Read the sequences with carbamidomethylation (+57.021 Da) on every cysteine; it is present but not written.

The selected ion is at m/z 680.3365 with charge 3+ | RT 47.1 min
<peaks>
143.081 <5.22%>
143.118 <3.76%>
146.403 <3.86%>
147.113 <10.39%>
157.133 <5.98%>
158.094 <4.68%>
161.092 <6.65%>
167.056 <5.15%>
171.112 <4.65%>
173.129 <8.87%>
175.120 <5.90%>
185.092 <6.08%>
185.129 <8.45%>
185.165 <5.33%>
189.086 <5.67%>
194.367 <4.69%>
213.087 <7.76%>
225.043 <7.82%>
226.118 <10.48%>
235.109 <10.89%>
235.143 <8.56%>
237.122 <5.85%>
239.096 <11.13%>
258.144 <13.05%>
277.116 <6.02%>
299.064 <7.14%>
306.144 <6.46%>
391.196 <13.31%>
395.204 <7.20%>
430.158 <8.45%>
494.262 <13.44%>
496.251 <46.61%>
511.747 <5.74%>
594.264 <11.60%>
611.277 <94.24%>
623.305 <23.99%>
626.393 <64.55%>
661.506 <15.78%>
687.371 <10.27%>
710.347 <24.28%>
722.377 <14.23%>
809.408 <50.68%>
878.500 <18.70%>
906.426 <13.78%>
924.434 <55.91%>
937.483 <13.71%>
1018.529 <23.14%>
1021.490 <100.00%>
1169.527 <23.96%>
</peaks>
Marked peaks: y_1 +K = 147.11 | y_4 +AFE = 494.26 | y_5 +E = 623.31 | y_6 +V = 722.38 | y_7 +S = 809.41 | y_8 +D = 924.43 | y_9 +P = 1021.49 | b_9 = 1018.53 | y_2-H2O = 258.14 | y_8-H2O = 906.43 | internal-AEND = 430.16
Best match: IKAYLAENDPDSVEAFEK (90%)
Formula: C91H139N21O32
Calculated mass: 2037.9895 Da
Error: -0.9 ppm
Bond coverage: 7 of 17
Source protein: Translationally-controlled tumor protein homolog (TMA19, Q5A860)
Species: Candida albicans
Precursor neutral mass: 2037.988 Da
Order not shown by the fragments: I1-D9, A15-E17

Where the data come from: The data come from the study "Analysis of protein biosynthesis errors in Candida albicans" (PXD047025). The material is from Candida albicans. Recorded for this sample: strain: T0; genotype: wild type; material: cells; medium: YPD; time: exponential phase (OD 1.0-1.5). Protein digestion was performed with trypsin. MS instrument: Q Exactive.